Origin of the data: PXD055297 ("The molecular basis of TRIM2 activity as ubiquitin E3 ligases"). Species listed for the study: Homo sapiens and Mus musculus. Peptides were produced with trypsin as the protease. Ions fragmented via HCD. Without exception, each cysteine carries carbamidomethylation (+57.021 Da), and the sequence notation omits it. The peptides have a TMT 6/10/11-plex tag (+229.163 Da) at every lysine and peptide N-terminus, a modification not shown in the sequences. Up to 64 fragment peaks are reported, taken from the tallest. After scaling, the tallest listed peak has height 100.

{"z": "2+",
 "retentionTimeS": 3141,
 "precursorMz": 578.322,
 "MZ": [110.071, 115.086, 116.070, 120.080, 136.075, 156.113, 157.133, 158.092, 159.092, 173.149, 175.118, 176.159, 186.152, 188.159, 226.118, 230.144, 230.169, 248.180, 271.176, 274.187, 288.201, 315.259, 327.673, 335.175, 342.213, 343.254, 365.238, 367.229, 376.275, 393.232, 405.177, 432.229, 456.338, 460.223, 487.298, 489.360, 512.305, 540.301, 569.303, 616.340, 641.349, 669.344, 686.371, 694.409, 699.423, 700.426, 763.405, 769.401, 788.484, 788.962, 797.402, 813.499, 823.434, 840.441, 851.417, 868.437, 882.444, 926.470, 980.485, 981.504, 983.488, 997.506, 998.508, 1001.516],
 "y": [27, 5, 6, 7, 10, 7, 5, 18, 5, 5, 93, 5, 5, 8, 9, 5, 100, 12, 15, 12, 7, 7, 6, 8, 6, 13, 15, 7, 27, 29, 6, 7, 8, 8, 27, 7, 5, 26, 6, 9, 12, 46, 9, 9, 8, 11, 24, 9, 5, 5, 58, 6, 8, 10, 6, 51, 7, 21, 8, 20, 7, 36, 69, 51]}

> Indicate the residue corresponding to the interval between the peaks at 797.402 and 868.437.
The gap is 71.035, which matches alanine (A), residue mass 71.037.

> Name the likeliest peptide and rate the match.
{"YFEQALR": "99%"}

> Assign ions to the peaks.
175.118 y1+ | 288.201 y2+ | 487.298 y4+ | 616.340 y5+ | 763.405 y6+ | 393.232 b1+ | 540.301 b2+ | 669.344 b3+ | 797.402 b4+ | 868.437 b5+ | 158.092 y1-NH3+ | 271.176 y2-NH3+ | 342.213 y3-NH3+ | 851.417 b5-NH3+ | 365.238 a1+ | 512.305 a2+ | 641.349 a3+ | 769.401 a4+ | 840.441 a5+ | 405.177 int(FEQ) | 120.080 imm(F) | 136.075 imm(Y) | 230.169 intact tag

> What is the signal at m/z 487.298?
m/z 487.298: y4+, the last 4 residues (QALR), charge 1+.

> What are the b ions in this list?
b1, b2, b3, b4 and b5.